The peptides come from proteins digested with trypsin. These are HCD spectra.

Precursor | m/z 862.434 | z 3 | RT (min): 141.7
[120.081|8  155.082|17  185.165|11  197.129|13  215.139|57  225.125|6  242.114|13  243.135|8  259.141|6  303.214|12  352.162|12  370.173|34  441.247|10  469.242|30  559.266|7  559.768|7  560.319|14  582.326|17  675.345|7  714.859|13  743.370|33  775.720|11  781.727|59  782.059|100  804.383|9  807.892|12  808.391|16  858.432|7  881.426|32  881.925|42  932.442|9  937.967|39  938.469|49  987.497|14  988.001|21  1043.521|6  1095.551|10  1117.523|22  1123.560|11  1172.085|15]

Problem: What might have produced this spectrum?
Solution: ELPGSQVIFEGPTLGQQEDQERK - 99%

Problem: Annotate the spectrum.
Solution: imm(F) = 120.08 | a2 = 215.14 | b2-H2O = 225.13 | internal PGS = 242.11 | b2 = 243.14 | y2 = 303.21 | internal PGSQ = 370.17 | internal PGSQV = 469.24 | y9^2 = 559.27 | y9^2 iso1 = 559.77 | y4 = 560.32 | internal PGSQVI = 582.33 | y5 = 675.35 | y12^2 = 714.86 | y13^2 = 743.37 | y21^3 = 781.73 | y21^3 iso1 = 782.06 | y6 = 804.38 | y14^2 = 807.89 | y14^2 iso1 = 808.39 | y15^2 = 881.43 | y15^2 iso1 = 881.93 | y7 = 932.44 | y16^2 = 937.97 | y16^2 iso1 = 938.47 | y17^2 = 987.50 | y17^2 iso1 = 988.00 | y9 = 1117.52 | y20^2 = 1123.56 | y21^2 = 1172.09